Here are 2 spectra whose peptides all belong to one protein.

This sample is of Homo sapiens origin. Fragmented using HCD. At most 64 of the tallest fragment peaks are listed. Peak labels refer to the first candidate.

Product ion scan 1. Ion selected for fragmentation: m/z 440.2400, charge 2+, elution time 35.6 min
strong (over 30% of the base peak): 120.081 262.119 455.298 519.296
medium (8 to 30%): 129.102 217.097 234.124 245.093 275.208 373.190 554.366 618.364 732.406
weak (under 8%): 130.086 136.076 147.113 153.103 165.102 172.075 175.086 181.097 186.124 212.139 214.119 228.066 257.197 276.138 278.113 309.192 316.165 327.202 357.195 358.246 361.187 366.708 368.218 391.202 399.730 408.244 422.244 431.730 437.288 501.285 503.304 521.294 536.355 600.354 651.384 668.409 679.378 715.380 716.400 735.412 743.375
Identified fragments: {"y1": 147.113, "y2": 275.208, "y3": 422.244, "y4": 519.296, "y5": 618.364, "y6": 732.406, "y6^2+": 366.708, "b2": 262.119, "b3": 361.187, "y1-18": 129.102, "y1-17": 130.086, "y2-18": 257.197, "y3-64": 358.246, "y4-64": 455.298, "y4-18": 501.285, "y5-64": 554.366, "y6-64": 668.409, "y6-17": 715.380, "b2-17": 245.093, "a2": 234.124, "precursor-64^2+": 408.244, "precursor-17^2+": 431.730, "int NV-28": 186.124, "int NV": 214.119, "int M(ox)K": 276.138, "int PM(ox)K": 373.190, "imm(F)": 120.081}
Proposed peptides:
1) FNVPM(ox)KK: confident

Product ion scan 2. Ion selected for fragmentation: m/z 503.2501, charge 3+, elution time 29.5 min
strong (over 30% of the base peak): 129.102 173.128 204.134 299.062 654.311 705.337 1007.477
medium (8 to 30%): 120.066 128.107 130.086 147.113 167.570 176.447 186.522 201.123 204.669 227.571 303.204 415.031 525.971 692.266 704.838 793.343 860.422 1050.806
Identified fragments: {"y1": 147.113, "y2": 204.134, "y3": 303.204, "y9": 1007.477, "y12^2+": 654.311, "y13^2+": 704.838, "b2": 201.123, "y1-18": 129.102, "y1-17": 130.086, "a2": 173.128, "y13^2+ iso1": 705.337}
Proposed peptides:
1) VTGDKFDENAQVGK: confident

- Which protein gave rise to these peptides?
  Phosphoglycerate kinase 2 (PGK2, P07205).

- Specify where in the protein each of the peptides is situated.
  FNVPMKK (25-31), VTGDKFDENAQVGK (287-300).

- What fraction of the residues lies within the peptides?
  They cover 21 of 417 residues (5%).